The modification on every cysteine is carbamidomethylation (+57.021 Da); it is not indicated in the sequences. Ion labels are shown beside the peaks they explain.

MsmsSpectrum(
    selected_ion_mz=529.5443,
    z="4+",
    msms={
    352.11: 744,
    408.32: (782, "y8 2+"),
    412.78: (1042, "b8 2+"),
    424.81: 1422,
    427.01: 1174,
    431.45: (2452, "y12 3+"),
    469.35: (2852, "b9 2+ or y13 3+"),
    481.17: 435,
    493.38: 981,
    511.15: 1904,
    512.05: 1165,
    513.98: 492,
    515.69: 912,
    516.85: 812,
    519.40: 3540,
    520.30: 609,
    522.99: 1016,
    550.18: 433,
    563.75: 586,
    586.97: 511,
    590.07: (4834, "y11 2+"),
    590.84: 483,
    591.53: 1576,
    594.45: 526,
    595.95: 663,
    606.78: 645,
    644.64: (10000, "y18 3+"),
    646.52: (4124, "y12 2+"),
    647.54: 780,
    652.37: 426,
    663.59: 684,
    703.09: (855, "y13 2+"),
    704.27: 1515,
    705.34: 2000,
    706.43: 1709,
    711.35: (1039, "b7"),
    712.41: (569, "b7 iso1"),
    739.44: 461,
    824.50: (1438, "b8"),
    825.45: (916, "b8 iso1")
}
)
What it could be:
- ALGKDPEIILYSPEKVGTGK [90%]
PTMs: none | Precursor error: -6.7 ppm | Bond coverage: 5 of 19 | Neutral mass: 2114.148 Da | Order not fixed by the main ion series: A1-L2, G3-E7, L10-S12, P13-K20

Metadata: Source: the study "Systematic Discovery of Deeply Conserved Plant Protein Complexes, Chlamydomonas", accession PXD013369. The biological material was derived from Chlamydomonas reinhardtii. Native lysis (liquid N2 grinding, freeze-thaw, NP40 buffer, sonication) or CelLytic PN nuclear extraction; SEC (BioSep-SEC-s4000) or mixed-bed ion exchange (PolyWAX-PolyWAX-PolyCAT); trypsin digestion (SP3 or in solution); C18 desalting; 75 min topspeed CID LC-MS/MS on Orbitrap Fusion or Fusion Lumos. Sample details: run type: fraction series; strain: UTEX 2337 (cell wall-less); material: whole cells; extract: nuclear extract (CelLytic PN kit); method: size exclusion fractionation (BioSep-SEC-s4000), Orbitrap Fusion; fraction: 34. Digested with trypsin. Fragments were measured at unit resolution, so match them within 0.5 m/z.